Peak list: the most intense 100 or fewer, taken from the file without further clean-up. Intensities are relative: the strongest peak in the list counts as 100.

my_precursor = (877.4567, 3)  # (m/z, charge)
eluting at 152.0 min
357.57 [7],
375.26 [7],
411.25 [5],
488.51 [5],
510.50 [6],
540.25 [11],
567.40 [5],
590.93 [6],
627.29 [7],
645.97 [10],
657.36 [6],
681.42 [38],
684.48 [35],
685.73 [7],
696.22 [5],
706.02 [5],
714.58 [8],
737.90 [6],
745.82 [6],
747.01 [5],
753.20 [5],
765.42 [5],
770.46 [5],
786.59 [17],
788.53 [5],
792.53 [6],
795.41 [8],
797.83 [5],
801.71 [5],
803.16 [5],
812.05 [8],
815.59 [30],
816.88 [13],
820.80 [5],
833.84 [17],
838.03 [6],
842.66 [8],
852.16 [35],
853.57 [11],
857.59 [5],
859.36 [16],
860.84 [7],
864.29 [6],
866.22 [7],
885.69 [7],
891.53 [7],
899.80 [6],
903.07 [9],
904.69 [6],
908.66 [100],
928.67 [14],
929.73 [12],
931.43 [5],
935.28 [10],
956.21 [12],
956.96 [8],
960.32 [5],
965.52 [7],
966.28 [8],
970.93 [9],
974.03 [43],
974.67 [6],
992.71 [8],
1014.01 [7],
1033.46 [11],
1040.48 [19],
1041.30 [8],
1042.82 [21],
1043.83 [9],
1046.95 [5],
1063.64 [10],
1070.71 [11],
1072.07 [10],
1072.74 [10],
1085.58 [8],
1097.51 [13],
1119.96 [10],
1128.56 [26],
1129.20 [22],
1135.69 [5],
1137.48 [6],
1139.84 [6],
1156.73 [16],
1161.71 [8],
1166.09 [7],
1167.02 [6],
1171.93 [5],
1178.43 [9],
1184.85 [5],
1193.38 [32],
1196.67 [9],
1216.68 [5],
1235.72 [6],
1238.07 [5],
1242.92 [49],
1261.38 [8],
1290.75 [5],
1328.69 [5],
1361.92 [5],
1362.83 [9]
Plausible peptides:
1) (cam)-SGRDALEVFEEAINNIMPVLEVK	0.70
Peaks accounted for: y3 = 375.26 | y4 = 488.51 | b11²⁺ = 645.97 | b6 = 657.36 | b12²⁺ = 681.42 | y6 = 684.48 | y7 = 815.59 | b15²⁺ = 852.16 | b8 = 885.69 | b16²⁺ = 908.66 | y8 = 928.67 | b17²⁺ = 974.03 | y9 = 1042.82 | y9 13C = 1043.83 | y19-H2O²⁺ = 1070.71 | b19²⁺ = 1072.07 | y10 = 1156.73 | b10 = 1161.71 | b21²⁺ = 1193.38 | b22²⁺ = 1242.92 | b11 = 1290.75

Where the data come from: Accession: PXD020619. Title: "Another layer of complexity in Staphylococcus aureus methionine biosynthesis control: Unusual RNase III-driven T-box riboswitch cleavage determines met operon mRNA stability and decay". Species of origin: Staphylococcus aureus subsp. aureus str. Newman. Digested with trypsin. The fragments were produced by CID. Fragments were measured at unit resolution, so match them within 0.5 m/z.